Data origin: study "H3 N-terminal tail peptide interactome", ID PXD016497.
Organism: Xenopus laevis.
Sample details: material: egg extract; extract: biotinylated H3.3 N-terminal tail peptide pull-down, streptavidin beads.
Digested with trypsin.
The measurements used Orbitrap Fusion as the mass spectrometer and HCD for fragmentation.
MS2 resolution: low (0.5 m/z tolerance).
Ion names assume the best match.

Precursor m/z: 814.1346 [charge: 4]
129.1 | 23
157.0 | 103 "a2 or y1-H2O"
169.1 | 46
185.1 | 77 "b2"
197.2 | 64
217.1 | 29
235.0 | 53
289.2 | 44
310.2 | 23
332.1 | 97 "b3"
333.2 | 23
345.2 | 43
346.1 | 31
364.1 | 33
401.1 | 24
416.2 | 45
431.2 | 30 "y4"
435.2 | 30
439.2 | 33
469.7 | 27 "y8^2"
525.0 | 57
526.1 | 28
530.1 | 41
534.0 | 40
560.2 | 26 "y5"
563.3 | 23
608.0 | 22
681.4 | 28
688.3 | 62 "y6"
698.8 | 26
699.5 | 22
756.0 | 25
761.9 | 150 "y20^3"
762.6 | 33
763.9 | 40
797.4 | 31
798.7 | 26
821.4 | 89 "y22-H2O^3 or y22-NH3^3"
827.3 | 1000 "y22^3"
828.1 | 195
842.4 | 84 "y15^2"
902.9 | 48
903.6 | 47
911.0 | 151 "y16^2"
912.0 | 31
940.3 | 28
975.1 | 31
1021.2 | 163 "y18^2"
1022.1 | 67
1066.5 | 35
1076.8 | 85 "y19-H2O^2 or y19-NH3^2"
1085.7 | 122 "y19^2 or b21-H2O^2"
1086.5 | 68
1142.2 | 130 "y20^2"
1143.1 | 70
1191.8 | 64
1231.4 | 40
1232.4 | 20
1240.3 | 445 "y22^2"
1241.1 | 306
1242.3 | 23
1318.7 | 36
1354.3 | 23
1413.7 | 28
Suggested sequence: AIM(+15.99)SEAGVPVIEGYHGDDQSDQHLKEQAGR [99%]
Modified residues: oxidation on M3
Formula: C136H213N41O50S
Calculated mass: 3252.5106 Da
Error: -0.4 ppm
Explained intensity: 57%
Cleavages seen: 11 of 29
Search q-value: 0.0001
Neutral mass: 3252.509 Da